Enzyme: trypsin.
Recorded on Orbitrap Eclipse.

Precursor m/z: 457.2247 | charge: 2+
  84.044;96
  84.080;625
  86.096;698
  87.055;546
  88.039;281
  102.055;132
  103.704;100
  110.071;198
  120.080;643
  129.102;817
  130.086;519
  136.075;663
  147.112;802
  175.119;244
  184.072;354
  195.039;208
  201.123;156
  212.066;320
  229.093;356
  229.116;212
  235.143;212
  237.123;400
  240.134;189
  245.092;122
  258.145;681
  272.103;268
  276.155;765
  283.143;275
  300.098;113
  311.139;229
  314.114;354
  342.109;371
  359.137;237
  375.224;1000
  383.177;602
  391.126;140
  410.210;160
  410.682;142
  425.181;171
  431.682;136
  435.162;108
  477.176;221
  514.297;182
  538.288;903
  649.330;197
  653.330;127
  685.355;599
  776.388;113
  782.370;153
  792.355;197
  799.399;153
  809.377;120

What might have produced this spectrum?
1) NNFYVEK | 99%

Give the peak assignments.
mz,ion
147.112,y1 +K
276.155,y2 +E
375.224,y3 +V
538.288,y4 +Y
685.355,y5 +F
799.399,y6 +N
229.093,b2 +NN
129.102,y1-18
130.086,y1-17
258.145,y2-18
782.370,y6-17
212.066,b2-17
359.137,b3-17
87.055,a1
201.123,internal VE-28
229.116,internal VE
283.143,internal FY-28
311.139,internal FY
410.210,internal FYV
425.181,internal NFY
84.044,imm. E-18
84.080,imm. K-17
102.055,imm. E
120.080,imm. F
136.075,imm. Y

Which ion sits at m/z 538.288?
The peak at m/z 538.288 is y4: the last 4 residues (YVEK), charge 1+.